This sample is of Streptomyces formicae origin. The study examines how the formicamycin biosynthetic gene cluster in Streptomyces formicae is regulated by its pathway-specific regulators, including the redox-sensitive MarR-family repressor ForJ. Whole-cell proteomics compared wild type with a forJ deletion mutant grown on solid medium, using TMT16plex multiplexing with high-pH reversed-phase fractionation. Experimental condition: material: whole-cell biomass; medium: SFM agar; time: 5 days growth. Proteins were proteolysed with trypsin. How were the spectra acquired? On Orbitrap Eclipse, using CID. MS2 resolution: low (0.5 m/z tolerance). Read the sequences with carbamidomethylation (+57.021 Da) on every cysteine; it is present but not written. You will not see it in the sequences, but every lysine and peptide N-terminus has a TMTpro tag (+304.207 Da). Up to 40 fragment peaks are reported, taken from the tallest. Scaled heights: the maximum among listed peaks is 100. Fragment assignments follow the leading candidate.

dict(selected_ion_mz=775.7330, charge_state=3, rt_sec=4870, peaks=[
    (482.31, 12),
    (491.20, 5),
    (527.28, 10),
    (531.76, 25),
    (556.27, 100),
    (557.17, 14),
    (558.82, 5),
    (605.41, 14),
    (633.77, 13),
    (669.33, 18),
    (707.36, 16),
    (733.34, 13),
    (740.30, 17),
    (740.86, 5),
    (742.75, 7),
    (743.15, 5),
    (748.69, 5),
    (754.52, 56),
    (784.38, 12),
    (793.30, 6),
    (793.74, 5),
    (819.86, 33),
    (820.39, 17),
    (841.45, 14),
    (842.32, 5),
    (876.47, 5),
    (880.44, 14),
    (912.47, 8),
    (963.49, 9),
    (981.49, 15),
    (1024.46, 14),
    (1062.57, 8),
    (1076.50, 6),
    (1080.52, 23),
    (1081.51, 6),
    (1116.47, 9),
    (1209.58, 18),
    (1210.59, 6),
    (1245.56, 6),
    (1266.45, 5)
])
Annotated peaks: 491.20 -> b6(2+), 556.27 -> y4, 557.17 -> y4+i, 558.82 -> y10(2+), 605.41 -> b8(2+), 633.77 -> b9(2+), 669.33 -> y5, 707.36 -> b10(2+), 733.34 -> b4, 740.30 -> y6, 742.75 -> b11(2+), 784.38 -> b12-H2O(2+), 793.30 -> b12(2+), 819.86 -> b13-H2O(2+), 841.45 -> y7, 842.32 -> y7+i, 876.47 -> b14-H2O(2+), 880.44 -> b5, 912.47 -> y8, 963.49 -> b6-H2O, 981.49 -> b6, 1062.57 -> b7-H2O, 1076.50 -> b17(2+), 1080.52 -> b7, 1081.51 -> b7+i, 1116.47 -> y10, 1209.58 -> b8, 1210.59 -> b8+i, 1245.56 -> y11
Likeliest peptide: ALDEFTVEGM(ox)ATAIPFHR
Match probability: 0.99
Competing matches: n/a
Mods: oxidation on M10
Monoisotopic mass: 2324.1796 Da
Mass error: -1.0 ppm
Intensity explained: 73%
Bond coverage: 12 of 17
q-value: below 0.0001
Protein match: biotin carboxylase (KY5_5057c, A0A291QF60)